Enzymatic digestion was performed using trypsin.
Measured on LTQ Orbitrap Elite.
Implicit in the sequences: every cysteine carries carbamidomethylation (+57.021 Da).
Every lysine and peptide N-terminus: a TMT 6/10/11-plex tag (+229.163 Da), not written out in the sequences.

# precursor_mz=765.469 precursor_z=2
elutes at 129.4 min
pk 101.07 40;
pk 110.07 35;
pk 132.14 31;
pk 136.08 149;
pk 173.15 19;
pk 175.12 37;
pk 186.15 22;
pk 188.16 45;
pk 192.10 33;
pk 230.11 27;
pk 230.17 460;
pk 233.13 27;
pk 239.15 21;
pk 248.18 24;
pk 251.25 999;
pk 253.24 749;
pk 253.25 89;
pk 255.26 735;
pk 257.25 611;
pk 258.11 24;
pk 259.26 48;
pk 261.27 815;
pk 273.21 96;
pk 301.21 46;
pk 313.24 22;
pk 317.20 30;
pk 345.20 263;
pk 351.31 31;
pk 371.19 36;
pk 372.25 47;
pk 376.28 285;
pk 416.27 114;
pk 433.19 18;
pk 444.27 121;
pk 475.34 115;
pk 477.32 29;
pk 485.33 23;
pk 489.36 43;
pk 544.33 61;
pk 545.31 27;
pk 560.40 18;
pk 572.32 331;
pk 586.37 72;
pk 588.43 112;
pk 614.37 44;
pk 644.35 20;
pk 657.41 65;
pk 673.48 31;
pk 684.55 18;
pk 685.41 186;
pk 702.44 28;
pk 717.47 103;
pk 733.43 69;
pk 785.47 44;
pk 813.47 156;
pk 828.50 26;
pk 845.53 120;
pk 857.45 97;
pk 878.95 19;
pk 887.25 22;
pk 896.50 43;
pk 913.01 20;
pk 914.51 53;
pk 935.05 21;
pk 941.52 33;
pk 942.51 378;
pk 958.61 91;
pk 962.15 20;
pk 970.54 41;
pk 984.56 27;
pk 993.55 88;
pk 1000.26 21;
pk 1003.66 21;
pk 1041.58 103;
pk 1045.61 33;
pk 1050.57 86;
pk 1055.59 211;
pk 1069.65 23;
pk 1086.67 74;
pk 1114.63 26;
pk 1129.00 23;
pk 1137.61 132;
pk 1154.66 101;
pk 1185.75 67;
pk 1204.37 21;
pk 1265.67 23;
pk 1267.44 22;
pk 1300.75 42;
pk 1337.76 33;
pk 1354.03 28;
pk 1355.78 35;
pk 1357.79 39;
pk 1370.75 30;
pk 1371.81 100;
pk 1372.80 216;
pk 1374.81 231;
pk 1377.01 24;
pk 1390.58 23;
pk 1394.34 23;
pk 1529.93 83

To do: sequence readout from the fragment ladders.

The neutral mass is 1528.923 Da for the 2+ precursor at m/z 765.469.

y ladder (C-terminus first), start = water + proton (19.018):
y1 376.28: +357.26 = K(+229.16)
y2 475.34: +99.06 = V
y3 588.43: +113.09 = L/I
y4 717.47: +129.04 = E
y5 845.53: +128.06 = Q
y6 958.61: +113.08 = L/I
y7 1086.67: +128.06 = Q
y8 1185.75: +99.08 = V
Gap from the last y ion to MH+: 344.18 = D with the terminal +229.16

Reading from the N-terminal end, the b series starts at a proton (1.007):
b1 345.20: +344.19 = D with the terminal +229.16
b2 444.27: +99.07 = V
b3 572.32: +128.05 = Q
b4 685.41: +113.09 = L/I
b5 813.47: +128.06 = Q
b6 942.51: +129.04 = E
b7 1055.59: +113.08 = L/I
b8 1154.66: +99.07 = V
End of the b ladder to MH+ - H2O: 357.26 = K(+229.16)

The peptide comes out as DVQLQEIVK, calculated mass 1528.923 Da. The ladders do not distinguish L from I.

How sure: near certain
Interpreted peaks:
101.07  imm. Q
230.17  cleaved tag
317.20  a1+
345.20  b1+
371.19  internal LQE
376.28  y1+
416.27  a2+
444.27  b2+
475.34  y2+
544.33  a3+
572.32  b3+
588.43  y3+
657.41  a4+
685.41  b4+
717.47  y4+
785.47  a5+
813.47  b5+
828.50  y5-NH3+
845.53  y5+
914.51  a6+
942.51  b6+
958.61  y6+
1055.59  b7+
1069.65  y7-NH3+
1086.67  y7+
1154.66  b8+
1185.75  y8+
1529.93  p+